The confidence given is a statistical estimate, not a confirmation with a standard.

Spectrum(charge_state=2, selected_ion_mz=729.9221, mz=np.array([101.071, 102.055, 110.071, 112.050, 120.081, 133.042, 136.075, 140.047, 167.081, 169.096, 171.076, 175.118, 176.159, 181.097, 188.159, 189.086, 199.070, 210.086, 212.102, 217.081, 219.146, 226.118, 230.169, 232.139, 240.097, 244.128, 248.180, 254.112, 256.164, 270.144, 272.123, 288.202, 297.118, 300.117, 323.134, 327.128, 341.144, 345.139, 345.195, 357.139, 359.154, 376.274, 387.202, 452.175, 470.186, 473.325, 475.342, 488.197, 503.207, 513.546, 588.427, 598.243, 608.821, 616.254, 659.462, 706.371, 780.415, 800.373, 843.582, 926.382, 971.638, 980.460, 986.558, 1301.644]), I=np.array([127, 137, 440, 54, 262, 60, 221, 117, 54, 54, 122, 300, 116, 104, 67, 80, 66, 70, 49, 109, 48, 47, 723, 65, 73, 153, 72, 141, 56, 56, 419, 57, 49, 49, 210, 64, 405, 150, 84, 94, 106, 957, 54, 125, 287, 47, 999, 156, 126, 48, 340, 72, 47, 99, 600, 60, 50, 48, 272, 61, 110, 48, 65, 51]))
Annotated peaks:
- y_1 +K(tmt), 376.274
- y_2 +V, 475.342
- y_3 +I, 588.427
- y_4 +A, 659.462
- y_6 +IA, 843.582
- y_7 +Q, 971.638
- b_2 +(ac)-AG, 171.076
- b_3 +T, 272.123
- b_4 +S, 359.154
- b_5 +E, 488.197
- b_6 +Q, 616.254
- b_8 +IA, 800.373
- b_3-H2O, 254.112
- b_4-H2O, 341.144
- b_5-H2O, 470.186
- b_6-H2O, 598.243
- a_3, 244.128
- int TS, 189.086
- int SE-H2O, 199.070
- int SE, 217.081
- int IAA, 256.164
- int SEQ-H2O, 327.128
- int SEQ, 345.139
- imm(Q), 101.071
- imm(E), 102.055
- cleaved tag, 230.169
Peptide: (ac)-AGTSEQIAAIVK(tmt)
Est. probability: 99%
PTMs: acetylation on the N-terminus and a TMT 6/10/11-plex tag on K12 | Matched intensity: 65% | Bonds covered: 9 of 11 | Taxon: Nematostella vectensis | Measured neutral mass: 1457.830 Da | Order not shown by the fragments: A1-G2, I7-A8

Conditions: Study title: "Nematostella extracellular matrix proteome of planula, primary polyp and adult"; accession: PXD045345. Origin (species): Nematostella vectensis. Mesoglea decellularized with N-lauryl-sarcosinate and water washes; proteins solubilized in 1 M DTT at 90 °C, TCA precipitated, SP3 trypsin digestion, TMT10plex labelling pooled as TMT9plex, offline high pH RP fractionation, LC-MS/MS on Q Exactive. Experimental condition: material: decellularized mesoglea (extracellular matrix). The enzyme used for digestion was trypsin. Instrument = Q Exactive.